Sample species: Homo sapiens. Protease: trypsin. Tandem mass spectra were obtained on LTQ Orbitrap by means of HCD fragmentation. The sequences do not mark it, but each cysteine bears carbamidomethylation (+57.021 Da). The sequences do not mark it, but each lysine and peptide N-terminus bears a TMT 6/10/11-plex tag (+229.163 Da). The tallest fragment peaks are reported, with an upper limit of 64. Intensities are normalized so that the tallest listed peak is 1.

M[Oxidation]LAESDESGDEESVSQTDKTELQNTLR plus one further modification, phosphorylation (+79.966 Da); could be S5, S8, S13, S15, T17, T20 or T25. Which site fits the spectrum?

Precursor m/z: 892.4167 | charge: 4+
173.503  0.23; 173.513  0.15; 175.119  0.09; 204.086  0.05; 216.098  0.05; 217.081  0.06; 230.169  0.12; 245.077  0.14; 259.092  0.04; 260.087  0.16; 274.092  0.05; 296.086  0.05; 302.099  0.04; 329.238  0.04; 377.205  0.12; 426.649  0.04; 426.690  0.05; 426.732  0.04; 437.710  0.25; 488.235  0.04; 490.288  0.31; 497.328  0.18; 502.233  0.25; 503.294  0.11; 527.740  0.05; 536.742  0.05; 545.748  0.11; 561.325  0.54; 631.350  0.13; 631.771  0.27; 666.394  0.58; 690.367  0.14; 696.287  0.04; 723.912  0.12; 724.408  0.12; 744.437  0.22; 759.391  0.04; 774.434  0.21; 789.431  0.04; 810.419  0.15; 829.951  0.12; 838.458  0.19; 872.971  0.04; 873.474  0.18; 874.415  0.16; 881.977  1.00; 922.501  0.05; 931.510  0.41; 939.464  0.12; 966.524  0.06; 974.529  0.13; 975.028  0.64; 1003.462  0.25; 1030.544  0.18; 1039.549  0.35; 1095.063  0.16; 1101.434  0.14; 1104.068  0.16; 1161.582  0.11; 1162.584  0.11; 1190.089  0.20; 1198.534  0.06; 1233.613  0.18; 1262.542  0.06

The peptide is M[Oxidation]LAES[Phospho]DESGDEESVSQTDKTELQNTLR, with the modification on S5. Checked against b7 at 1101.434 and y20(2+) at 1233.613: S5 fits, no fit for S8. y15(2+) at 975.028, y16(2+) at 1039.549 and y19(2+) at 1190.089 can be explained by S5 but not by S13. A fit to y13(2+) at 881.977, y14(2+) at 931.510 and y15(2+) at 975.028 is obtained with S5 and not with S15.

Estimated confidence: near certain, 99%
Identified fragments: 175.119 = y1, 503.294 = y4, 631.350 = y5, 744.437 = y6, 873.474 = y7, 974.529 = y8, 666.394 = y9(2+), 723.912 = y10(2+), 774.434 = y11(2+), 838.458 = y12(2+), 881.977 = y13(2+), 931.510 = y14(2+), 975.028 = y15(2+), 1039.549 = y16(2+), 1104.068 = y17(2+), 1161.582 = y18(2+), 1190.089 = y19(2+), 1233.613 = y20(2+), 377.205 = b1, 490.288 = b2, 561.325 = b3, 690.367 = b4, 1101.434 = b7, 829.951 = y12-NH3(2+), 872.971 = y13-H2O(2+), 922.501 = y14-H2O(2+), 1030.544 = y16-H2O(2+), 1095.063 = y17-H2O(2+), 497.328 = b3-CH4SO, 759.391 = b5-H3PO4, 874.415 = b6-H3PO4, 1003.462 = b7-H3PO4, 1262.542 = b10-H3PO4, 216.098 = SQ internal, 217.081 = ES internal, 245.077 = DE internal, 259.092 = EE internal, 260.087 = SGD internal, 302.099 = GDE internal, 230.169 = tag ion, 724.408 = y10(2+) M+1